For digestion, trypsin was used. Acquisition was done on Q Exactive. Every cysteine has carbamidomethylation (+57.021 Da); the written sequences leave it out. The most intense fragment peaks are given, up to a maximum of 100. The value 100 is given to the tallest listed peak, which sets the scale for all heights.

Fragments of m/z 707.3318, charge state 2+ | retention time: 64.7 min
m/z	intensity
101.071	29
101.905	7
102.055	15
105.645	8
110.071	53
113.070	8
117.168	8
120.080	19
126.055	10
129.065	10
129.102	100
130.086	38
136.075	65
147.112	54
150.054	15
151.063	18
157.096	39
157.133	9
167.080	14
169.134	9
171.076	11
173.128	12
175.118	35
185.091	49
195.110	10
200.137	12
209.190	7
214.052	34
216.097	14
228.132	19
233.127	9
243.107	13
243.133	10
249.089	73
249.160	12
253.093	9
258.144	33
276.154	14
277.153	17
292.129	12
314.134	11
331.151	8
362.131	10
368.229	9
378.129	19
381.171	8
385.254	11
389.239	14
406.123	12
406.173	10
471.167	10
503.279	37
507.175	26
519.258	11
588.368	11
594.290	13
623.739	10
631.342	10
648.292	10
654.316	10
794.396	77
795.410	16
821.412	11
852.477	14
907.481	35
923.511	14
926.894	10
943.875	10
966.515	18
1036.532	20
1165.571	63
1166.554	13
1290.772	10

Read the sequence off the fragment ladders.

The precursor's neutral mass is 1412.649 Da, given m/z 707.3318 and charge 2+.

For the y series, read from the C-terminus and start from water plus a proton (19.018):
y1 147.112: +128.094 = K
y2 276.154: +129.042 = E
y3 389.239: +113.085 = L/I
y4 503.279: +114.040 = N
y5 631.342: +128.063 = Q
y6 794.396: +163.054 = Y
y7 907.481: +113.085 = L/I
y8 1036.532: +129.051 = E
y9 1165.571: +129.039 = E
MH+ exceeds the last y ion by 248.09, corresponding to maybe M(+15.99) + T; order not shown

b series, read from the N-terminus, beginning at a proton (1.007):
b2 249.089: +248.082 = maybe M(+15.99) + T; order not shown
b3 378.129: +129.040 = E
b4 507.175: +129.046 = E

These singly charged ions give only part of the sequence: [248.082 Da]EELYQNLEK. L is written for L/I.

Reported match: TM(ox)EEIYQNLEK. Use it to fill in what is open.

The gap of 248.082 is TM(ox), calculated 248.083.
Total: 1412.649 Da calculated, 1412.649 Da from the precursor.

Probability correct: 0.99
Assignments:
129.10: y1-H2O
794.40: y6
249.09: b2
136.08: imm. Y
1165.57: y9
147.11: y1
185.09: b2-CH4SO
130.09: y1-NH3
503.28: y4
907.48: y7
258.14: y2-H2O
101.07: imm. Q
507.18: b4
1036.53: y8
378.13: b3
102.06: imm. E
389.24: y3
276.15: y2
406.12: internal M(ox)EE
314.13: b3-CH4SO
631.34: y5
406.17: internal YQN
648.29: y10-NH3²⁺